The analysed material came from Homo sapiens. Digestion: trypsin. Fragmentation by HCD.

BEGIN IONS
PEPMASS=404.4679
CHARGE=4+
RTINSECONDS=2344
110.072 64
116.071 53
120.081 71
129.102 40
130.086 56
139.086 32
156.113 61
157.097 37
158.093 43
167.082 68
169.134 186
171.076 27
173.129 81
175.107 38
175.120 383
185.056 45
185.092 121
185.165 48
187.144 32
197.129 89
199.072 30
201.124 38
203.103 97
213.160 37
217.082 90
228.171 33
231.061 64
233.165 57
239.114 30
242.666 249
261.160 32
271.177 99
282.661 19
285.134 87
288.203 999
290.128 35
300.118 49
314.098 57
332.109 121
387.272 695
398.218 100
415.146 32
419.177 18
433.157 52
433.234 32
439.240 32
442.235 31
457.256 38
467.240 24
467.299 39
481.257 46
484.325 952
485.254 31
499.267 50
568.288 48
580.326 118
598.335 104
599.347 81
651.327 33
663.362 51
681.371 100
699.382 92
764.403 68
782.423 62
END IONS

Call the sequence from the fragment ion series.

For precursor m/z 404.4679 and charge 4+: neutral mass 1613.842 Da.

y ions: C-terminus first, starting mass water plus a proton (19.018):
y1 175.120: +156.102 = R
y2 288.203: +113.083 = L/I
y3 387.272: +99.069 = V
y4 484.325: +97.053 = P
y5 599.347: +115.022 = D
Last y -> MH+ (whole peptide): 1015.50 = residues left unassigned

b ladder (N-terminus first), start = proton (1.007):
b2 261.160: +260.153 = possibly F + L/I (order not shown)
b3 398.218: +137.058 = H
b4 499.267: +101.049 = T
b5 598.335: +99.068 = V
b6 699.382: +101.047 = T

b 699.382 plus y 599.347 differs from the neutral mass plus two protons by 317.13 = possibly M + W (order not shown)

Partial sequence: <gap 260.153>HTVT<gap 317.13>DPVLR. Read L as L or I.

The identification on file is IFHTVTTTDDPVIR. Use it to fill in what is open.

Gap 260.153 -> IF (260.152)
Gap 317.13 -> TTD (317.122)
Total: 1613.841 Da calculated, 1613.842 Da from the precursor.

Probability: 99%
Peak identities:
* 110.072 = Imm-H
* 120.081 = Imm-F
* 158.093 = y(1)-NH3
* 169.134 = internal-PV-CO
* 173.129 = internal-TV-CO
* 175.107 = internal-TT-CO
* 175.120 = y(1)
* 185.092 = internal-TT-H2O
* 185.165 = internal-VI-CO
* 197.129 = internal-PV
* 199.072 = internal-TD-H2O
* 201.124 = internal-TV
* 203.103 = internal-TT
* 213.160 = internal-VI
* 217.082 = internal-TD
* 231.061 = internal-DD
* 233.165 = a(2)
* 239.114 = internal-HT
* 242.666 = y(4)^2+
* 261.160 = b(2)
* 271.177 = y(2)-NH3
* 285.134 = internal-FH
* 288.203 = y(2)
* 314.098 = internal-TDD-H2O
* 332.109 = internal-TDD
* 387.272 = y(3)
* 398.218 = b(3)
* 419.177 = internal-TTTD
* 433.157 = internal-TTDD
* 442.235 = b(8)-H2O^2+
* 467.299 = y(4)-NH3
* 481.257 = b(4)-H2O
* 484.325 = y(4)
* 485.254 = internal-FHTV
* 499.267 = b(4)
* 580.326 = b(5)-H2O
* 598.335 = b(5)
* 599.347 = y(5)
* 681.371 = b(6)-H2O
* 699.382 = b(6)
* 782.423 = b(7)-H2O